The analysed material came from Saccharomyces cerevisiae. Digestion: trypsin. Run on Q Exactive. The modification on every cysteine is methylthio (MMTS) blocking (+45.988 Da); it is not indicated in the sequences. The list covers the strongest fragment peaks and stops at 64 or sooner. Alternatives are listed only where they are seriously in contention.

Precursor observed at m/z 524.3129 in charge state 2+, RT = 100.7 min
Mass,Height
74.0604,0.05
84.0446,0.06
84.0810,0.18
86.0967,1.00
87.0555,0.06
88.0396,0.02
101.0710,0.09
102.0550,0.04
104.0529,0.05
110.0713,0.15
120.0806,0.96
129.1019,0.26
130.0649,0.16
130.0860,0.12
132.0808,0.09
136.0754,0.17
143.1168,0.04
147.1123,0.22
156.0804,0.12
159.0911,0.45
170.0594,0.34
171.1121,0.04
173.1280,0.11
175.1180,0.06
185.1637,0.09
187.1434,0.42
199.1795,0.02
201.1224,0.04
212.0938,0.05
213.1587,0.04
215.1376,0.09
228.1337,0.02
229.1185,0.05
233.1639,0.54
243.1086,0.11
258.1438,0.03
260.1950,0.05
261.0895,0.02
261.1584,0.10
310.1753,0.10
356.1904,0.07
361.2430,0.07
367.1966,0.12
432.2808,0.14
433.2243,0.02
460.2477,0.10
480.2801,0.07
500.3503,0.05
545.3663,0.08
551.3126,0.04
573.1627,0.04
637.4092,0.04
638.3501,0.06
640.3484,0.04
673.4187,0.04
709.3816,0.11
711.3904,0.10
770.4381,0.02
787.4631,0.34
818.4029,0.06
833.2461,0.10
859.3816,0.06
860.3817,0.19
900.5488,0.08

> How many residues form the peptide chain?
The peptide is 9 residues long.

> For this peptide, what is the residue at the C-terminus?
Lysine, symbol K.

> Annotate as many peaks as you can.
{"imm(T)": 74.0604, "imm(Q-NH3)": 84.0446, "imm(K-NH3)": 84.0810, "imm(L/I)": 86.0967, "imm(N)": 87.0555, "imm(Q)": 101.0710, "imm(F)": 120.0806, "y1-H2O": 129.1019, "y1-NH3": 130.0860, "y1": 147.1123, "int. TL-CO": 187.1434, "int. TL": 215.1376, "int. LN": 228.1337, "a2": 233.1639, "int. NQ": 243.1086, "y2": 260.1950, "b2": 261.1584, "int. LNQ": 356.1904, "y3": 361.2430, "y4": 432.2808, "y5": 545.3663, "y6": 673.4187, "y7-NH3": 770.4381, "y7": 787.4631, "y8": 900.5488}

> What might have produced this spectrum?
FLNQIATLK 99%